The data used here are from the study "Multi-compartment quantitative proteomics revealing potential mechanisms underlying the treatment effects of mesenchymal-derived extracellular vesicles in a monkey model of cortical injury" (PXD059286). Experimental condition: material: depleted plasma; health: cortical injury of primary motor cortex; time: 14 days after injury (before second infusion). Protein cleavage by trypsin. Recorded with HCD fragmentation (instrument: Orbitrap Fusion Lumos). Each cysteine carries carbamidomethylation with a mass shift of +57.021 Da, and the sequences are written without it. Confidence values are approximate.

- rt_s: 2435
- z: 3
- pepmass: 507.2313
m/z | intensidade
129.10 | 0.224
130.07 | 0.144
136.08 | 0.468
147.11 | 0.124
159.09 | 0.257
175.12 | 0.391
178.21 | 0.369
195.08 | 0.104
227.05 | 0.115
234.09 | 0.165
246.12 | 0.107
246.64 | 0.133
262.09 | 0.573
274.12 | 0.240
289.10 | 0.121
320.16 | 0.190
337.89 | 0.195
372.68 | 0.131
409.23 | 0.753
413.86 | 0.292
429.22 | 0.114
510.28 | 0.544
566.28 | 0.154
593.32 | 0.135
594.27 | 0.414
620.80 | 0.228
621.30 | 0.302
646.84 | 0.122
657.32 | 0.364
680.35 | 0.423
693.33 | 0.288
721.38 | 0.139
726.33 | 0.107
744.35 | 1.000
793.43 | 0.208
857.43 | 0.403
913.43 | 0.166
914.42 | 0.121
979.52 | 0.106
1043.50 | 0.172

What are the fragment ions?
* 744.35 = y6
* 409.23 = y3
* 262.09 = b2
* 510.28 = y4
* 680.35 = y6-CH4SO
* 857.43 = y7
* 175.12 = y1
* 657.32 = y5
* 621.30 = y10-NH3++
* 159.09 = immonium W
* 274.12 = int SW
* 620.80 = y10-H2O++
* 793.43 = y7-CH4SO
* 234.09 = a2
* 593.32 = y5-CH4SO
* 246.64 = y4-H2O++
* 372.68 = y6++
* 289.10 = int CQ
* 429.22 = y7++
* 246.12 = int SW-CO
* 726.33 = y6-H2O
* 979.52 = y8-CH4SO

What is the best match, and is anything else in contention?
TCQSWLSM(ox)TPHR, very strong

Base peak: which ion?
The peak at m/z 744.35 is y6: the last 6 residues (SMTPHR), charge 1+.

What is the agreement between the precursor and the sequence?
The calculated m/z is 507.2309, so the error is +0.9 ppm.